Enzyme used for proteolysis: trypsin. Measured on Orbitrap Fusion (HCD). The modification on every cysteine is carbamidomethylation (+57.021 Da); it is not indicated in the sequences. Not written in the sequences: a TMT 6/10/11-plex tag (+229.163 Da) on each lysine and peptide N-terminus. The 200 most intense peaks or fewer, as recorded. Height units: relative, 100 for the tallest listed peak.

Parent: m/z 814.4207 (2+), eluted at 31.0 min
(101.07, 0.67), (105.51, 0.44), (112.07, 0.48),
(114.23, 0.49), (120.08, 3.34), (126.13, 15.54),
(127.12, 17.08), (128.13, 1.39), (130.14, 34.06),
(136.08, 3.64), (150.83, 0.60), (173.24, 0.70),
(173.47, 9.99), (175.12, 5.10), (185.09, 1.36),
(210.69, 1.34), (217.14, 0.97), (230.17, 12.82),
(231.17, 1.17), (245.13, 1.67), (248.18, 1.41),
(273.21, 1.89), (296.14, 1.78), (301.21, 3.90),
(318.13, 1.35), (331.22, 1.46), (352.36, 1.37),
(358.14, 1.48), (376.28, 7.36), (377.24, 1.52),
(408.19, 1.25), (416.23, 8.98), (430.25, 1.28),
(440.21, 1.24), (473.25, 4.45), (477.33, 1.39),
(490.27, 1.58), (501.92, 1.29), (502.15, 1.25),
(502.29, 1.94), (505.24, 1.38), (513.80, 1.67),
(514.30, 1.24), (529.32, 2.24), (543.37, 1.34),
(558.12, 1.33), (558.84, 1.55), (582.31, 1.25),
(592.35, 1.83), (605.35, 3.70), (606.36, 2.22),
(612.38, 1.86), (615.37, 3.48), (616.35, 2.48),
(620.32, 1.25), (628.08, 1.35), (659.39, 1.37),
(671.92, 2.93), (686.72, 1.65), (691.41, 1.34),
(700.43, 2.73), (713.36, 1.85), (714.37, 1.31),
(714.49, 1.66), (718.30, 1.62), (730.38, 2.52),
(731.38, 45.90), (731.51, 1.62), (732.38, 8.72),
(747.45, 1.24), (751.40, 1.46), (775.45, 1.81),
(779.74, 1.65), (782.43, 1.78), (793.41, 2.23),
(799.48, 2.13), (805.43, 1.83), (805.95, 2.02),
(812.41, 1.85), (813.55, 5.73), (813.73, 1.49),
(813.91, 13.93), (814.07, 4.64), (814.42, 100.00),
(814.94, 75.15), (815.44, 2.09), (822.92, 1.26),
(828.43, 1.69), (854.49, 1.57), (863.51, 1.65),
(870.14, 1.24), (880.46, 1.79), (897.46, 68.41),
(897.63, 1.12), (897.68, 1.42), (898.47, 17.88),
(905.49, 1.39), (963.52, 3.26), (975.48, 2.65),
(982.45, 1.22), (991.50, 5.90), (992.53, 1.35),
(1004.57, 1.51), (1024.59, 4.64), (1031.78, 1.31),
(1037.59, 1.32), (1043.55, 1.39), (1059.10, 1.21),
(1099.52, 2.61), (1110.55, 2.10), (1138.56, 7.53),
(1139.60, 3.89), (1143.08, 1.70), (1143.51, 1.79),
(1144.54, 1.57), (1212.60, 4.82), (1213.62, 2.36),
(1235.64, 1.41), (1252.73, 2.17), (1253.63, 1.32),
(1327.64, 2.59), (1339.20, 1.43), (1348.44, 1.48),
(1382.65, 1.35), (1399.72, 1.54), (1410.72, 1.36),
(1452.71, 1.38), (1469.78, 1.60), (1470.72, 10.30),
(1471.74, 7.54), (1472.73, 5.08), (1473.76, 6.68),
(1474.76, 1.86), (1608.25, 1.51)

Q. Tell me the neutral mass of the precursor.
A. 1626.827 Da, from (m/z − 1.00728) × 2.

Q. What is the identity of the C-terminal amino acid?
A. Arginine, written R.

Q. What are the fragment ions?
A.
175.12  y1
490.27  y4
897.46  y7
1099.52  y9
1212.60  y10
1327.64  y11
301.21  b1
416.23  b2
529.32  b3
616.35  b4
731.38  b5
828.43  b6
991.50  b7
1138.56  b8
473.25  y4-NH3
620.32  y5-NH3
713.36  b5-H2O
273.21  a1
805.43  precursor-H2O++
814.42  precursor++
245.13  int FP
408.19  int PYF
505.24  int PYFP
120.08  imm F
136.08  imm Y
230.17  cleaved tag
126.13  reporter ion
127.12  reporter ion
128.13  reporter ion
130.14  reporter ion
231.17  cleaved tag M+1
714.37  b5-H2O M+1
732.38  b5 M+1
898.47  y7 M+1

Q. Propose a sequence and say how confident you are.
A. {"ADLSDPYFPFAR": 0.99}

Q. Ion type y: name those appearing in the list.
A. y1, y4, y7, y9, y10 and y11.

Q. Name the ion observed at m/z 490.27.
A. The peak at m/z 490.27 is y4: the last 4 residues (PFAR), charge 1+.